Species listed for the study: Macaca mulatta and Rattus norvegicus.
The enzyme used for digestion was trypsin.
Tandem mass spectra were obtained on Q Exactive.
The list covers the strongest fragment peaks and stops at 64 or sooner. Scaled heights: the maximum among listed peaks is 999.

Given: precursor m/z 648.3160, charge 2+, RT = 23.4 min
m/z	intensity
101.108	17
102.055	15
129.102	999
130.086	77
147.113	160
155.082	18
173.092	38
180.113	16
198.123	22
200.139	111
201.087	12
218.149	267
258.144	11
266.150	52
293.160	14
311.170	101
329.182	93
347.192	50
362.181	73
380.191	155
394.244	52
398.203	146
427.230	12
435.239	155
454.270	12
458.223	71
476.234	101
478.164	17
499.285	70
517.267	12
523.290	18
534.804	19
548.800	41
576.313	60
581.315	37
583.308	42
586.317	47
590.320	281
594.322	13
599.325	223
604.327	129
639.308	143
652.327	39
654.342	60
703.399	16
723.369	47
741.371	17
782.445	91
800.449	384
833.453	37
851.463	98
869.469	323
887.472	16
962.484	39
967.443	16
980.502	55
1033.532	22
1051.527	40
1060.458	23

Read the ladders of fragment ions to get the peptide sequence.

A precursor at m/z 648.3160 with charge 2+ means a neutral mass of 1294.617 Da.

The y series is read from the C-terminus and starts from water plus a proton (19.018):
y1 147.113: +128.095 = K
y2 218.149: +71.036 = A
y3 347.192: +129.043 = E
y4 476.234: +129.042 = E
y5 604.327: +128.093 = K
y6 703.399: +99.072 = V
y7 800.449: +97.050 = P
y8 967.443: +166.994 = S(+79.97)
Step from the last y ion to MH+: 328.18 = an unresolved gap

b ions read from the N-terminal end; the starting point is a proton (1.007):
b2 201.087: +200.080 = a gap that fits A + E (order open)
b3 329.182: +128.095 = K

Result: {200.080}KS[Phospho]PVKEEAK, incomplete where a mass is shown.

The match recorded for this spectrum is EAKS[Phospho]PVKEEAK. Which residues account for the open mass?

200.080 Da is EA, whose residues add up to 200.080.
Calculated mass 1294.617 Da; observed 1294.617 Da.

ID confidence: confident
Annotation: imm. K at 101.108; a1 at 102.055; y1-H2O at 129.102; y1-NH3 at 130.086; y1 at 147.113; a2 at 173.092; y2-H2O at 200.139; b2 at 201.087; y2 at 218.149; KE internal at 258.144; b3-H2O at 311.170; b3 at 329.182; y3 at 347.192; b4-H3PO4 at 398.203; y8-H3PO4++ at 435.239; y4-H2O at 458.223; y4 at 476.234; b4-H2O at 478.164; y9-H3PO4++ at 499.285; y10-H3PO4++ at 534.804; PVKEE internal at 583.308; y5-H2O at 586.317; b6-H3PO4 at 594.322; parent-H3PO4++ at 599.325; y5 at 604.327; parent-H2O++ at 639.308; PVKEEA internal at 654.342; y6 at 703.399; y7-H2O at 782.445; y7 at 800.449; b8-H3PO4 at 851.463; y8-H3PO4 at 869.469; y8 at 967.443; b9-H3PO4 at 980.502; b10-H3PO4 at 1051.527; b9-H2O at 1060.458